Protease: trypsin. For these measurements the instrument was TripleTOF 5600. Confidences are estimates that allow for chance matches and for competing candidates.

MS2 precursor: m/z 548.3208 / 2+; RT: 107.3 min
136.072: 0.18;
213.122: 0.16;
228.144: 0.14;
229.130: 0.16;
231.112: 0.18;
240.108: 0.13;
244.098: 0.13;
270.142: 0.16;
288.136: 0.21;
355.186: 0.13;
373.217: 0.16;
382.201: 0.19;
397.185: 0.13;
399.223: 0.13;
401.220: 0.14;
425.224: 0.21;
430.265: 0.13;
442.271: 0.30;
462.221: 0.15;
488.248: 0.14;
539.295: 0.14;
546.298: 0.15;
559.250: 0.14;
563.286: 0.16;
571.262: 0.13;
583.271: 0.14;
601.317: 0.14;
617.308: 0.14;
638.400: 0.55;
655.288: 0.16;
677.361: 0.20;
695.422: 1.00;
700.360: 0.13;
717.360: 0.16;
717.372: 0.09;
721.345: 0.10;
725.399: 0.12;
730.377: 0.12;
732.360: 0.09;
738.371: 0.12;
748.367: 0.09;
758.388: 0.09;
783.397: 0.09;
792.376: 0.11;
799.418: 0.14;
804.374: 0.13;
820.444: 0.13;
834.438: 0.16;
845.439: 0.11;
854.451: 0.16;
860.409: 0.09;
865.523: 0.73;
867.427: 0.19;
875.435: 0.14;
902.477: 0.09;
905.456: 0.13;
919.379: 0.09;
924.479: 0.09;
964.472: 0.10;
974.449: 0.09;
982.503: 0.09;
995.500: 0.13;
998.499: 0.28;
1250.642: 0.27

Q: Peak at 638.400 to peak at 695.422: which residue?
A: That is a gap of 57.022, so it matches glycine (G) (residue mass 57.021).

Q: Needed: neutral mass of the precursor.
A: 1094.627 Da, found by subtracting 1.00728 from the m/z and multiplying the difference by 2.

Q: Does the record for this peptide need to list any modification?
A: No, there is none to report.

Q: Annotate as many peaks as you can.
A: 695.422 = y7, 865.523 = y9, 638.400 = y6, 442.271 = y4, 288.136 = b3, 231.112 = b2, 401.220 = b4

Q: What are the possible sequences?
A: VMGIGPVPAVR
Reliability: 99%

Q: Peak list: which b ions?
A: b2, b3 and b4.

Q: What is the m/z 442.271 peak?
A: That peak, m/z 442.271, is y4: the last 4 residues (PAVR), charge 1+.

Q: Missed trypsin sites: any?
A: None were missed.